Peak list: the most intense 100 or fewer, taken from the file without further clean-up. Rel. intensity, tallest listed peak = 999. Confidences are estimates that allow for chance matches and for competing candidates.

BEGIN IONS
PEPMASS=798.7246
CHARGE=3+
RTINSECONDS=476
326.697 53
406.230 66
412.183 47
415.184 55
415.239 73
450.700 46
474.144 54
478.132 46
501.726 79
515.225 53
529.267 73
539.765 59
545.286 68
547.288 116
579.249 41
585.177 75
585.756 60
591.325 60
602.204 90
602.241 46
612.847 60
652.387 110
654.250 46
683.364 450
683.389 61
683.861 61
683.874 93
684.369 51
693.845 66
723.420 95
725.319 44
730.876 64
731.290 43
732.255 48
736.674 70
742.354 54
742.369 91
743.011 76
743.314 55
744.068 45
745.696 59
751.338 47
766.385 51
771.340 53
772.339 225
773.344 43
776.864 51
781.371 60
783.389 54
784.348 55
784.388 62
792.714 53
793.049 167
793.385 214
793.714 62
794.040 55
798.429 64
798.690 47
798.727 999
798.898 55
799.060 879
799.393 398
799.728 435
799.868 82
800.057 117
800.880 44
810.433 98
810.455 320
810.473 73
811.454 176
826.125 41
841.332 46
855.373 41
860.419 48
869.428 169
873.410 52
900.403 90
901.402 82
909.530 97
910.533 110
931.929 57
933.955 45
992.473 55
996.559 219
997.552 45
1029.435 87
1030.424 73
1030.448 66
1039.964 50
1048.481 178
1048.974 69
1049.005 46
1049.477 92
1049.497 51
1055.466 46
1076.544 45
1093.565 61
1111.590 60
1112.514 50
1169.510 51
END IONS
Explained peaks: [(326.697, "y5++"), (415.184, "b7++"), (450.700, "b8++"), (474.144, "internal DDQD"), (515.225, "b9++"), (529.267, "b4"), (547.288, "y10-NH3++"), (591.325, "y11++"), (652.387, "y5"), (683.364, "y13++"), (683.861, "y13++ isotope"), (684.369, "y13++ 2nd isotope"), (723.420, "y6"), (743.314, "b14++"), (772.339, "b6"), (773.344, "b6 isotope"), (783.389, "y15++"), (784.348, "b15-NH3++"), (792.714, "prec-H2O+++"), (793.049, "prec-NH3+++"), (793.385, "prec-NH3+++ isotope"), (793.714, "prec-NH3+++ 2nd isotope"), (798.727, "prec+++"), (799.060, "prec+++ isotope"), (799.393, "prec+++ 2nd isotope"), (799.728, "prec+++ 3rd isotope"), (810.455, "y7"), (811.454, "y7 isotope"), (860.419, "y17-H2O++"), (869.428, "y17++"), (900.403, "b8"), (901.402, "b8 isotope"), (909.530, "y8"), (910.533, "y8 isotope"), (931.929, "b18-NH3++"), (996.559, "y9"), (1029.435, "b9"), (1039.964, "y20-NH3++"), (1048.481, "y20++"), (1048.974, "y20++ isotope"), (1049.477, "y20++ 2nd isotope"), (1093.565, "y10-NH3"), (1112.514, "y21++")]
Top hit: [Carbamidomethyl]-LKDDQDGAEPSANSVSAHNLLR
Match confidence: moderate
Other candidates: LK[Carbamidomethyl]DDQDGAEPSANSVSAHNLLR - very weak
Localization is not certain.
Species: Mus musculus
Neutral mass: 2393.152 Da

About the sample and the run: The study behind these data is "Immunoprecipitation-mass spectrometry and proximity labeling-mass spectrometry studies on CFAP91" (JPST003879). Sample organism: Mus musculus. Sample conditions: method: nanoLC-MS/MS, timsTOF Pro. The peptides result from digestion with trypsin.